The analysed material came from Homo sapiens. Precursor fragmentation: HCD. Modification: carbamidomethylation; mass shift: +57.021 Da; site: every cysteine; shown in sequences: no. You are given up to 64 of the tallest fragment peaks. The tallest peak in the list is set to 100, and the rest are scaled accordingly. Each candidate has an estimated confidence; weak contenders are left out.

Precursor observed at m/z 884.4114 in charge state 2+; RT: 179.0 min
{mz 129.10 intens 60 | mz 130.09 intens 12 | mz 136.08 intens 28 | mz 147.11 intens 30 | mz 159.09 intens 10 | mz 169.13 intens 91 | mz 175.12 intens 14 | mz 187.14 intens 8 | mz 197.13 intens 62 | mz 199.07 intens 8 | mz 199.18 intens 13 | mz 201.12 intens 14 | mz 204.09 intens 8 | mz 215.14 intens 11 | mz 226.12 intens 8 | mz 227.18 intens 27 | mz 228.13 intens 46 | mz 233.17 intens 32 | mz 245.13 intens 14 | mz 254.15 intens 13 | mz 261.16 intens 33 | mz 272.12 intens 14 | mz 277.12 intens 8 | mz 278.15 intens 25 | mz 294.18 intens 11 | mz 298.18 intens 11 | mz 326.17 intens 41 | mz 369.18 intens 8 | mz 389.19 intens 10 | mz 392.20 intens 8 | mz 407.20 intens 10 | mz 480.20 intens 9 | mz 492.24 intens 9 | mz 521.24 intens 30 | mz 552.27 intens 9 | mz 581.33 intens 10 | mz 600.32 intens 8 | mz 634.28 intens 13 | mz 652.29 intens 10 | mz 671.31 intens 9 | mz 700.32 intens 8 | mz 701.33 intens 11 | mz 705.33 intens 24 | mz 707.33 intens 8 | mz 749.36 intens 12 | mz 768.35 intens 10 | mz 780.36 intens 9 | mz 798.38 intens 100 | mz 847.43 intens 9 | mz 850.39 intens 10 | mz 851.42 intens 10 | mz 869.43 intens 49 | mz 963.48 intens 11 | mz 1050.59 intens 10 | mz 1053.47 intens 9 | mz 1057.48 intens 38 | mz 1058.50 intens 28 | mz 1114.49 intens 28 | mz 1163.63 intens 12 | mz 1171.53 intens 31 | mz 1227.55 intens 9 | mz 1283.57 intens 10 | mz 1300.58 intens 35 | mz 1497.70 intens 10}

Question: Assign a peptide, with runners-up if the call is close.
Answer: GDVPVENGMAPFFEMK (99%)

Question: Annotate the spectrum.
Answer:
798.38 → y6
129.10 → y1-H2O
869.43 → y7
326.17 → internal-PVE
1057.48 → y9
1300.58 → y11
1171.53 → y10
521.24 → internal-PFFE
147.11 → y1
278.15 → y2
272.12 → b3
130.09 → y1-NH3
701.33 → y5
851.42 → y7-H2O
389.19 → y3-H2O
768.35 → b8
407.20 → y3
369.18 → b4
700.32 → y12²⁺

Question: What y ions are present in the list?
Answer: y1, y2, y3, y5, y6, y7, y9, y10, y11 and y12.

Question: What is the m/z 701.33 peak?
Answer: m/z 701.33 represents y5, namely the last 5 residues (FFEMK), charge 1+.